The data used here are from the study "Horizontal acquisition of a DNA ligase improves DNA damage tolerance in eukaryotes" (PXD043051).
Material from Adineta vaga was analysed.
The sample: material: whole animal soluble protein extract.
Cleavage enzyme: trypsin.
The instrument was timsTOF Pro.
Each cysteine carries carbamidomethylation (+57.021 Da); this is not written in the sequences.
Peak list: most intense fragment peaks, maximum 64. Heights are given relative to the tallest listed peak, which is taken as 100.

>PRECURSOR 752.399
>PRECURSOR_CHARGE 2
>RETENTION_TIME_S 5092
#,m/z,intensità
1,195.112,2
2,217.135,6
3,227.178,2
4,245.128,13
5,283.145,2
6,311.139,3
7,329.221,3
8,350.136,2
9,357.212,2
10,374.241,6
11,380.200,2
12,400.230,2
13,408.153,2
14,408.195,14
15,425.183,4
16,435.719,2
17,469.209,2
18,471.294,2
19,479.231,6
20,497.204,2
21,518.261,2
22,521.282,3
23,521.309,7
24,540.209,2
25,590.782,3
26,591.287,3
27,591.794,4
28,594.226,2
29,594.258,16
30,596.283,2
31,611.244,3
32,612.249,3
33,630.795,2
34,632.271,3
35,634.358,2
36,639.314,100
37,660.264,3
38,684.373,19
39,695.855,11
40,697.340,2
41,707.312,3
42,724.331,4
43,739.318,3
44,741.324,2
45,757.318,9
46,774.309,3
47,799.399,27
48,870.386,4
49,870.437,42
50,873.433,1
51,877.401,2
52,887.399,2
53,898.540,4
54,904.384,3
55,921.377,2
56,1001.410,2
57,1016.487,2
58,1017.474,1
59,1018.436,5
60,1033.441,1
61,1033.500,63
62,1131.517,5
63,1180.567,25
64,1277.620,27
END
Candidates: {"ILPFYADYFNIK": 0.99}
Formula: C76H106N14O18 | Calculated monoisotopic mass: 1502.7810 Da | Observed mass: 1502.783 Da
Peak labels: 217.135 is internal PF-28 | 227.178 is b2 | 245.128 is internal PF | 283.145 is internal FY-28 | 311.139 is internal FY | 350.136 is internal YAD | 357.212 is y3-17 | 374.241 is y3 | 408.195 is internal PFY | 425.183 is internal YFN | 435.719 is y7^2 | 471.294 is b4 | 479.231 is internal PFYA | 497.204 is internal FYAD | 521.309 is y4 | 540.209 is internal DYFN | 590.782 is y9^2 | 591.287 is y9^2+i | 591.794 is y9^2+2i | 594.258 is internal PFYAD | 630.795 is y10-17^2 | 634.358 is b5 | 639.314 is y10^2 | 684.373 is y5 | 695.855 is y11^2 | 757.318 is internal PFYADY | 799.399 is y6 | 870.437 is y7 | 1033.500 is y8 | 1180.567 is y9 | 1277.620 is y10